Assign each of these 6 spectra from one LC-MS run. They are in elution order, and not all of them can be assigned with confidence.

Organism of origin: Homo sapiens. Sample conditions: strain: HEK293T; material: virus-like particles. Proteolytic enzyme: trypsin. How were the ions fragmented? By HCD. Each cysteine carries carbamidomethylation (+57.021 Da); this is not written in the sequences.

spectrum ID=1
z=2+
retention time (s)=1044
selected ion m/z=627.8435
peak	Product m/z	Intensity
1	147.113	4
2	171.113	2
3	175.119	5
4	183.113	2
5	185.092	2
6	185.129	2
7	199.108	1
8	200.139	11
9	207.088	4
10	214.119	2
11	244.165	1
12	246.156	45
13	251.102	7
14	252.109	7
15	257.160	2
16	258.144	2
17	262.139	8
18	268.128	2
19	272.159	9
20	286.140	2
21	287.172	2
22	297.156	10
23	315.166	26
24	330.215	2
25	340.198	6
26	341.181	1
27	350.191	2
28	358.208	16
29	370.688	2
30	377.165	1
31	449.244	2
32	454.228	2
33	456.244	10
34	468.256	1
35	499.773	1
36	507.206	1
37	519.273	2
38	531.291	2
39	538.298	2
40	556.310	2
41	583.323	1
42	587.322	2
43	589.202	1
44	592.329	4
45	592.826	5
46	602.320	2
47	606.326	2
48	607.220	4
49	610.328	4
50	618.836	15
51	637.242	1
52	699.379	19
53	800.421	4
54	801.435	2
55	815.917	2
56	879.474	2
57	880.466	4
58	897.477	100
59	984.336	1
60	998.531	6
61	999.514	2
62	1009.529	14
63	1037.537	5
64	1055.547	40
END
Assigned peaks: 175.119 y_1, 246.156 y_2, 531.291 y_5, 602.320 y_6, 699.379 y_7, 350.191 y_7(2+), 800.421 y_8, 897.477 y_9, 449.244 y_9(2+), 998.531 y_10, 499.773 y_10(2+), 1055.547 y_11, 592.329 y_12(2+), 200.139 b_2, 257.160 b_3, 358.208 b_4, 556.310 b_6, 1009.529 b_11, 879.474 y_9-H2O, 880.466 y_9-NH3, 1037.537 y_11-H2O, 519.273 y_11-H2O(2+), 583.323 y_12-H2O(2+), 183.113 b_2-NH3, 340.198 b_4-H2O, 341.181 b_4-NH3, 538.298 b_6-H2O, 330.215 a_4, 618.836 prec-H2O(2+), 171.113 internal LG, 185.129 internal AL, 199.108 internal TP, 286.140 internal LGD, 287.172 internal KGT, 454.228 internal PALGD, 592.826 y_12(2+) iso1
Rank 1: AKGTPTPALGDAR, 99%
Modified residues: none
Formula: C53H91N17O18
Calculated mass: 1253.6728 Da
Cleavages seen: 10 of 12
Protein: Ras-associating and dilute domain-containing protein (RADIL, Q96JH8)
Order not shown by the fragments: L9-D11

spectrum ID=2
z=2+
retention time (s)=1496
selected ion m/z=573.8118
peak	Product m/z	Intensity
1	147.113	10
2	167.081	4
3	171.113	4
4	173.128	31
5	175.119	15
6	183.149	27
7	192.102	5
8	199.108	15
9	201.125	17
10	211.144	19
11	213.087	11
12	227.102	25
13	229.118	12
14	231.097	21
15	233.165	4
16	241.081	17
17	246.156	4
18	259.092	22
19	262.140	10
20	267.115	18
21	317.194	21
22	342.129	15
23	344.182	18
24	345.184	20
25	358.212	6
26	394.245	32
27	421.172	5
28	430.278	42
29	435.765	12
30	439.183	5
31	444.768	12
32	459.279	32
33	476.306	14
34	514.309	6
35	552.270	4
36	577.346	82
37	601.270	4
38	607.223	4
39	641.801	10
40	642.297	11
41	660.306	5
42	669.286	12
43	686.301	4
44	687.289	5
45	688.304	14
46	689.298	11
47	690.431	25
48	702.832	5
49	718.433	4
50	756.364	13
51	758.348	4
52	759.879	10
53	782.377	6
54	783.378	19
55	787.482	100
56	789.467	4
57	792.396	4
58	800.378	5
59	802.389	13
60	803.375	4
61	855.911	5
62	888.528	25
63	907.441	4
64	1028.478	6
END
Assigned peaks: 175.119 y_1, 246.156 y_2, 317.194 y_3, 430.278 y_4, 577.346 y_5, 690.431 y_6, 787.482 y_7, 394.245 y_7(2+), 888.528 y_8, 444.768 y_8(2+), 259.092 b_2, 435.765 y_8-H2O(2+), 241.081 b_2-H2O, 342.129 b_3-H2O, 439.183 b_4-H2O, 552.270 b_5-H2O, 231.097 a_2, 171.113 internal TP-CO, 183.149 internal PL-CO, 199.108 internal TP, 211.144 internal PL, 358.212 internal PLF
Rank 1: EETPLFLAAR, 90%
Modified residues: none
Formula: C52H83N13O16
Calculated mass: 1145.6081 Da
Cleavages seen: 8 of 9
Order not shown by the fragments: none

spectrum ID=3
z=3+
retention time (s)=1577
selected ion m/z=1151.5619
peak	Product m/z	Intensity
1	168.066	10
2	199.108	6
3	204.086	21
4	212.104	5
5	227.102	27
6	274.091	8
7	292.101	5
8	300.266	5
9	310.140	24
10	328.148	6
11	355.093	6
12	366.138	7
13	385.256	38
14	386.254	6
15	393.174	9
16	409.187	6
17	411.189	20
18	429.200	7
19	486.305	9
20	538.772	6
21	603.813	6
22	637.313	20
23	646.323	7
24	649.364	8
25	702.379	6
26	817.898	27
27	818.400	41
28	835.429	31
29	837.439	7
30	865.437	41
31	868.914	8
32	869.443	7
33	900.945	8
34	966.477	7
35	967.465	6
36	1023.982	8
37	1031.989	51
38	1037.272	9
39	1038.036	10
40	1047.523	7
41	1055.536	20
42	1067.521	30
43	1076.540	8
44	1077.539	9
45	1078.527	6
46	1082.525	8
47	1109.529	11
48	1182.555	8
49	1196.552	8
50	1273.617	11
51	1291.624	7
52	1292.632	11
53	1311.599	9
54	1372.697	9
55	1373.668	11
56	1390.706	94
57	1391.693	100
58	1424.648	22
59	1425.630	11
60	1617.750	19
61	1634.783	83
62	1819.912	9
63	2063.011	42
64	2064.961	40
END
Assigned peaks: 385.256 y_3, 486.305 y_4, 649.364 y_5, 835.429 y_7, 966.477 y_8, 1067.521 y_9, 1182.555 y_10, 1424.648 y_12, 1634.783 y_14, 817.898 y_14(2+), 2063.011 y_18, 1031.989 y_18(2+), 702.379 b_7, 865.437 b_8, 1076.540 b_10, 1291.624 b_12, 1390.706 b_13, 818.400 y_7-NH3, 1617.750 y_14-NH3, 1273.617 b_12-H2O, 1372.697 b_13-H2O, 1373.668 b_13-NH3, 199.108 internal TP, 212.104 internal PN, 227.102 internal PE, 310.140 internal PET-H2O, 328.148 internal PET, 429.200 internal PETT, 1077.539 b_10 iso1, 1292.632 b_12 iso1
Rank 1: APLPPPEYPNQSVPETTPLNQDTMGEYTPLR, 90%
Modified residues: none
Formula: C153H234N38O51S
Calculated mass: 3451.6606 Da
Cleavages seen: 14 of 30
Protein: Dystroglycan 1 (DAG1, Q14118)
Order not shown by the fragments: A1-E7, P9-N10, Q11-S12, P14-T17, P18-L19, N20-Q21, G25-E26, P29-R31

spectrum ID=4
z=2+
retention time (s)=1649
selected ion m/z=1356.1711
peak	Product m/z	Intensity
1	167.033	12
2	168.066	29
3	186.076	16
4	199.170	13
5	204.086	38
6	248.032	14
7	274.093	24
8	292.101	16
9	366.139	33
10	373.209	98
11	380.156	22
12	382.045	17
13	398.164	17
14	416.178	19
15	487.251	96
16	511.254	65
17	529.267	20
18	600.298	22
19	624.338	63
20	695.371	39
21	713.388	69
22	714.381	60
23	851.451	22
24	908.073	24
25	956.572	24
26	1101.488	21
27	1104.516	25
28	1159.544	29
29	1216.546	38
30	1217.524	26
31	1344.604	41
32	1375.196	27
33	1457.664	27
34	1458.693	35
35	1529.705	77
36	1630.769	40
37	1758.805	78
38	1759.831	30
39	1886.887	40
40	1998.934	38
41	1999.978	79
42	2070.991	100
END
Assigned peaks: 373.209 y_3, 487.251 y_4, 714.381 y_6, 1216.546 y_10, 1344.604 y_11, 1457.664 y_12, 1998.934 y_17, 416.178 b_5, 529.267 b_6, 713.388 b_8, 398.164 b_5-H2O, 511.254 b_6-H2O, 624.338 b_7-H2O, 695.371 b_8-H2O
Rank 1: EAGSALLALQQTALQEDQ(deam)ENINPEK, 80% or EAGSALLALQQTALQ(deam)EDQENINPEK, 5%
These differ only in where the modification sits.
Protein: Cyclin-A2 (CCNA2, P20248)

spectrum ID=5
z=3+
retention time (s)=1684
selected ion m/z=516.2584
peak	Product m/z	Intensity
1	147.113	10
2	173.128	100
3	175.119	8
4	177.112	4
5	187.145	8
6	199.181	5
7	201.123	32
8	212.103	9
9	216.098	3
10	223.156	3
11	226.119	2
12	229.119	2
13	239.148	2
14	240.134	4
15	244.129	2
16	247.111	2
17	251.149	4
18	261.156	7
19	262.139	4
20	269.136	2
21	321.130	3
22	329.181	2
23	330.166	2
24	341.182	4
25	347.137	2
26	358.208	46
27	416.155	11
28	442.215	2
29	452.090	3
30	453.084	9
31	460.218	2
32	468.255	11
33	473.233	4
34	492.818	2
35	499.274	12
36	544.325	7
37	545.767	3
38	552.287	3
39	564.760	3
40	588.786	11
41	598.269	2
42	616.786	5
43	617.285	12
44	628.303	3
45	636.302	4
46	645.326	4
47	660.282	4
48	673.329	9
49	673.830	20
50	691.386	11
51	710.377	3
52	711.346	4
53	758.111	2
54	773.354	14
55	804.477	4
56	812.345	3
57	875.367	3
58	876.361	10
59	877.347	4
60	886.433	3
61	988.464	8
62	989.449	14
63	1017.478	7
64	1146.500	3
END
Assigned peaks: 147.113 y_1, 261.156 y_2, 358.208 y_3, 473.233 y_4, 636.302 y_5, 773.354 y_6, 886.433 y_7, 1017.478 y_8, 617.285 y_10(2+), 673.830 y_11(2+), 201.123 b_2, 244.129 y_2-NH3, 341.182 y_3-NH3, 564.760 y_9-H2O(2+), 173.128 a_2, 212.103 internal PN, 223.156 internal LH-CO, 251.149 internal LH, 330.166 internal LSQ(deam), 416.155 internal HYD
Rank 1: SLLSQ(deam)MLHYDPNK, 95%
Modified residues: deamidation on Q5
Formula: C68H107N17O22S
Calculated mass: 1545.7497 Da
Cleavages seen: 10 of 12
Protein: Cyclin-dependent kinase 2 (CDK2, P24941)
Order not shown by the fragments: S1-L2, S4-Q5

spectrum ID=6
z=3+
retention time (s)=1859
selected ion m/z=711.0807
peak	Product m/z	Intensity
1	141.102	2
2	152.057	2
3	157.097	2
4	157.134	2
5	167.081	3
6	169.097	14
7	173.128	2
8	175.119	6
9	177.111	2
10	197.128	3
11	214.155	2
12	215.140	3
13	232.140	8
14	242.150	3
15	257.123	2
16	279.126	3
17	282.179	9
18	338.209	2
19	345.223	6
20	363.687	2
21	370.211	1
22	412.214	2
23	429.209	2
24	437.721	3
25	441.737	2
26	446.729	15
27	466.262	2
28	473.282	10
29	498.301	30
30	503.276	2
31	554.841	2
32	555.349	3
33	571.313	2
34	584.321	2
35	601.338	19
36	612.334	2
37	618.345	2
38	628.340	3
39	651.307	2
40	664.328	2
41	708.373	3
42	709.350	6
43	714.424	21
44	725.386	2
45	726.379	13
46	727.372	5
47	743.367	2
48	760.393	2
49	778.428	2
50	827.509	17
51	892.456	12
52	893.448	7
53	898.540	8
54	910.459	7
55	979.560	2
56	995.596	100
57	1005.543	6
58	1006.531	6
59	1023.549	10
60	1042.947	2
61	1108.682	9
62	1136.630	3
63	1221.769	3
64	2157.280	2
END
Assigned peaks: 175.119 y_1, 232.140 y_2, 345.223 y_3, 473.282 y_4, 601.338 y_5, 714.424 y_6, 827.509 y_7, 898.540 y_8, 995.596 y_9, 498.301 y_9(2+), 1108.682 y_10, 554.841 y_10(2+), 1221.769 y_11, 242.150 b_2, 612.334 b_5, 726.379 b_6, 910.459 b_8, 1023.549 b_9, 1136.630 b_10, 584.321 y_5-NH3, 338.209 b_3-NH3, 466.262 b_4-H2O, 708.373 b_6-H2O, 709.350 b_6-NH3, 892.456 b_8-H2O, 893.448 b_8-NH3, 1005.543 b_9-H2O, 1006.531 b_9-NH3, 214.155 a_2, 141.102 internal PA-CO, 169.097 internal PA, 257.123 internal QQ, 282.179 internal LPA, 370.211 internal LQQ
Rank 1: QIIQ(deam)QNPSLLPALLQQIGR, 50% or QIIQQ(deam)NPSLLPALLQQIGR, 45% or QIIQQN(deam)PSLLPALLQQIGR, 5%
These differ only in where the modification sits.
Protein: UV excision repair protein RAD23 homolog B (RAD23B, P54727)